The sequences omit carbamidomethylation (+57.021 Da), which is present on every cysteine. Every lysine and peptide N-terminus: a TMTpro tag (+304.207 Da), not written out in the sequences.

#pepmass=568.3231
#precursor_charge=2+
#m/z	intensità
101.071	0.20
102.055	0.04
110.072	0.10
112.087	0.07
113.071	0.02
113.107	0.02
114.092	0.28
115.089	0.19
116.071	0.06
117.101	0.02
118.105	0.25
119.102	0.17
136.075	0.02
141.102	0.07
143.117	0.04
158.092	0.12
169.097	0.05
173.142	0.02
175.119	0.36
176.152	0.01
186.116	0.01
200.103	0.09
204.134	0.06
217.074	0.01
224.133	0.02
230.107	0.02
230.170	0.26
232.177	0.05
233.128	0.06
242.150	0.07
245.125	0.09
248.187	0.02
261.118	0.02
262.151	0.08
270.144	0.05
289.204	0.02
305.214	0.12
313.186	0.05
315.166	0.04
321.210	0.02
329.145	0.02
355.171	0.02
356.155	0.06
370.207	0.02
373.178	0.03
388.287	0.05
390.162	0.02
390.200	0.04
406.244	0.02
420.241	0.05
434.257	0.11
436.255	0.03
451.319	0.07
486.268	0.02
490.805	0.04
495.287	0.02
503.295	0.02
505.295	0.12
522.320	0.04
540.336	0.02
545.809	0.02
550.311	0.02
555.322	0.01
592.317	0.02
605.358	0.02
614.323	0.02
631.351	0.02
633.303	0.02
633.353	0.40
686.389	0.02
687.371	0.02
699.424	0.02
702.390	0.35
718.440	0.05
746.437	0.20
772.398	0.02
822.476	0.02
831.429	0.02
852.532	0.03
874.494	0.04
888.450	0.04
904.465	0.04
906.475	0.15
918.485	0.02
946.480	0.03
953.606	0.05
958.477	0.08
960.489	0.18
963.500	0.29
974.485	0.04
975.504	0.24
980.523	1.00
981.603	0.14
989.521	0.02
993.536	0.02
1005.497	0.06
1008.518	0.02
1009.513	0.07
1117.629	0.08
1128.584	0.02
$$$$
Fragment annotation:
175.119,y1
262.151,y2
503.295,y4
631.351,y5
702.390,y6
434.257,b1
505.295,b2
633.353,b3
746.437,b4
874.494,b5
158.092,y1-NH3
245.125,y2-NH3
486.268,y4-NH3
614.323,y5-NH3
605.358,a3
718.440,a4
313.186,internal AQL
370.207,internal QLQ
101.071,Q immonium
102.055,E immonium
112.087,R-NH3 immonium
305.214,intact tag
Suggested sequence: EAQLQSR
Est. probability: 99%
Bond coverage: 6 of 6 | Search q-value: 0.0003 | Species: Homo sapiens | Order not fixed by the main ion series: none

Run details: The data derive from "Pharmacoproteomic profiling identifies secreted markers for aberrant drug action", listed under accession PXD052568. The sample was sourced from Homo sapiens. Experimental condition: strain: HepaRG. The enzyme used for digestion was trypsin.